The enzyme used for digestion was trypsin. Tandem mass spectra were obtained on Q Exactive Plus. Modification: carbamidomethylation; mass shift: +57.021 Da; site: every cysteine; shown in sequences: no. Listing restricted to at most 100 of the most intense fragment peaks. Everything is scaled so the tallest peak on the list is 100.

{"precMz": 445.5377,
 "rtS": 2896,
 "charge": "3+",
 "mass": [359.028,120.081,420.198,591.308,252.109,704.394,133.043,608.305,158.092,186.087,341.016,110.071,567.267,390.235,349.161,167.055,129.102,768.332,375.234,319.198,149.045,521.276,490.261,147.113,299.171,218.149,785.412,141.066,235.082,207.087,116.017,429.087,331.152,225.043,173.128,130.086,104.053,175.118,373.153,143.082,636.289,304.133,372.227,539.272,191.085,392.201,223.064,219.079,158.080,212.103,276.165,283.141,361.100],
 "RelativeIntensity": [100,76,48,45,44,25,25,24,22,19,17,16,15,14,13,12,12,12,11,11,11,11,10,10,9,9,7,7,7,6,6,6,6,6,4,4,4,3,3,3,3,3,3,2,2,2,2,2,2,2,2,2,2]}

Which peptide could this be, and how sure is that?
HNPAFCSMATAK, secure, 99%

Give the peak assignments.
104.053: immonium M | 110.071: immonium H | 120.081: immonium F | 129.102: y1-H2O | 130.086: y1-NH3 | 133.043: immonium C(cam) | 147.113: y1 | 191.085: internal-SM-CO | 212.103: internal-NP | 218.149: y2 | 219.079: internal-SM | 235.082: b2-NH3 | 252.109: b2 | 283.141: internal-NPA | 304.133: internal-MAT | 319.198: y3 | 331.152: b3-H2O | 349.161: b3 | 372.227: y4-H2O | 390.235: y4 | 392.201: a4 | 420.198: b4 | 521.276: y5 | 539.272: a5 | 567.267: b5 | 608.305: y6 | 768.332: y7

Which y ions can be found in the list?
y1, y2, y3, y4, y5, y6 and y7.

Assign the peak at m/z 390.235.
Peak at m/z 390.235, assigned y4: the last 4 residues (ATAK), charge 1+.